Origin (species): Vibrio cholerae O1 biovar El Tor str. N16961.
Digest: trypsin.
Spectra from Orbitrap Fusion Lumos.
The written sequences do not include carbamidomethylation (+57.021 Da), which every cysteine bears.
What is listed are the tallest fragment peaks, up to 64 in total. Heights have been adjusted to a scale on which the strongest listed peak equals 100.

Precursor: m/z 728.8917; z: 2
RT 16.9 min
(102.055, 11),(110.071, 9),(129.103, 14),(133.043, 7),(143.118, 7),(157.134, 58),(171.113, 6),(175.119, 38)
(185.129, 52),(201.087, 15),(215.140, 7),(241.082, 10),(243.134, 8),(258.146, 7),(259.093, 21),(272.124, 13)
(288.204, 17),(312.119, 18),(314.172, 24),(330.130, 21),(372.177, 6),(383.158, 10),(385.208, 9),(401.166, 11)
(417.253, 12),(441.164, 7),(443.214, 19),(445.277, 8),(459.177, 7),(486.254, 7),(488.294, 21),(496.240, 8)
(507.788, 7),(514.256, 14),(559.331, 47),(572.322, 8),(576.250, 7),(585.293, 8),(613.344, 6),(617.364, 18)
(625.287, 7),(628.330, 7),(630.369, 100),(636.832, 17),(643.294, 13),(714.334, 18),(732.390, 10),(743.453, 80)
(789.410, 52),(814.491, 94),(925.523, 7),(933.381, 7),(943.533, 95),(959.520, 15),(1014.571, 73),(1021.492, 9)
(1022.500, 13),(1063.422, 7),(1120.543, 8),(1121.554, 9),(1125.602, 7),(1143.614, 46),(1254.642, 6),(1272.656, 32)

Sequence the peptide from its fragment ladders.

The neutral mass of the precursor (m/z 728.8917, 2+) is 1455.769 Da.

From the C-terminus, the y series, with water plus one proton (19.018) as its origin:
y1 175.119: +156.101 = R
y3 417.253: +242.134 = a gap, perhaps E + L/I, or K + N
y4 488.294: +71.041 = A
y5 559.331: +71.037 = A
y6 630.369: +71.038 = A
y7 743.453: +113.084 = L/I
y8 814.491: +71.038 = A
y9 943.533: +129.042 = E
y10 1014.571: +71.038 = A
y11 1143.614: +129.043 = E
y12 1272.656: +129.042 = E
How far from the last y ion to MH+? 184.12 = a gap, perhaps A + L/I

Reading from the N-terminal end, the b series starts at a proton (1.007):
b2 185.129: +184.122 = a gap, perhaps A + L/I
b3 314.172: +129.043 = E
b4 443.214: +129.042 = E
b5 514.256: +71.042 = A
b6 643.294: +129.038 = E
b7 714.334: +71.040 = A

The steps fix [184.122]EEAEALAAA[242.134]R, where a mass stands for residues that they leave open. L stands for leucine or isoleucine, which have the same mass.

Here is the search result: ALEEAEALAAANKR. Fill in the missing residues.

Gap 184.122 -> AL (184.121)
Gap 242.134 -> NK (242.138)
Calculated mass 1455.768 Da; observed 1455.769 Da.

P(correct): 99%
What each peak is: 102.055: Imm-E, 157.134: a_2, 175.119: y_1, 185.129: b_2, 201.087: EA internal, 215.140: LE-28 internal, 241.082: EE-18 internal, 243.134: LE internal, 259.093: EE internal, 272.124: AEA internal, 312.119: EEA-18 internal, 314.172: b_3, 330.130: EEA internal, 372.177: LEE internal, 385.208: AEAL internal, 401.166: EAEA internal, 417.253: y_3, 443.214: b_4, 486.254: a_5, 488.294: y_4, 496.240: b_5-18, 507.788: y_10(2+), 514.256: b_5, 559.331: y_5, 613.344: y_6-17, 625.287: b_6-18, 630.369: y_6, 636.832: y_12(2+), 643.294: b_6, 714.334: b_7, 743.453: y_7, 814.491: y_8, 925.523: y_9-18, 943.533: y_9, 1014.571: y_10, 1125.602: y_11-18, 1143.614: y_11, 1254.642: y_12-18, 1272.656: y_12